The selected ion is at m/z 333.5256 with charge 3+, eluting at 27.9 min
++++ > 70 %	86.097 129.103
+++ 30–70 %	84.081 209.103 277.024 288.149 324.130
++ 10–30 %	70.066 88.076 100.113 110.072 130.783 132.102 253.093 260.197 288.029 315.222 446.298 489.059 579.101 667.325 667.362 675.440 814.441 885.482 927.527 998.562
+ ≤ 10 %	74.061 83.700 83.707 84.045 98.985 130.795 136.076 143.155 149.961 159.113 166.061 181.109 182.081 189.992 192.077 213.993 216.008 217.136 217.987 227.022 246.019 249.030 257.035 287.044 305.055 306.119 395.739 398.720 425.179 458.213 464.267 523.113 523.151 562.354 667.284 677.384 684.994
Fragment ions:
* 132.102 = y(1) +L
* 260.197 = y(2) +K
* 446.298 = y(4) +SV
* 675.440 = y(6) +TK
* 395.739 = y(7) 2+ +D
* 927.527 = y(8) +H
* 464.267 = y(8) 2+
* 209.103 = b(2) +AH
* 324.130 = b(3) +D
* 425.179 = b(4) +T
* 306.119 = b(3)-H2O
* 181.109 = a(2)
* 998.562 = prec
* 74.061 = imm T
* 84.081 = imm K-NH3
* 86.097 = imm L/I
* 110.072 = imm H
Putative peptide: AHDTKSVKL
ID confidence: 99%
Elemental formula: C43H75N13O14
Calculated monoisotopic mass: 997.5556 Da
Matched intensity: 40%
Backbone bonds with an ion: 7 of 8
Source protein: 1-phosphatidylinositol 4,5-bisphosphate phosphodiesterase beta-2 (PLCB2, Q00722)
Organism: Homo sapiens
Neutral mass: 997.555 Da
Stretches of unproven order: S6-V7

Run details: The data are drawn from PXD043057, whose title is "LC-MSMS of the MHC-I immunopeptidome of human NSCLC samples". The material is from Homo sapiens. Recorded for this sample: material: lung tumor tissue; clinical group: non-small cell lung carcinoma; extract: MHC class I immunoprecipitation (W6/32), eluted peptides. Undigested sample; no protease applied. For these measurements the instrument was orbitrap.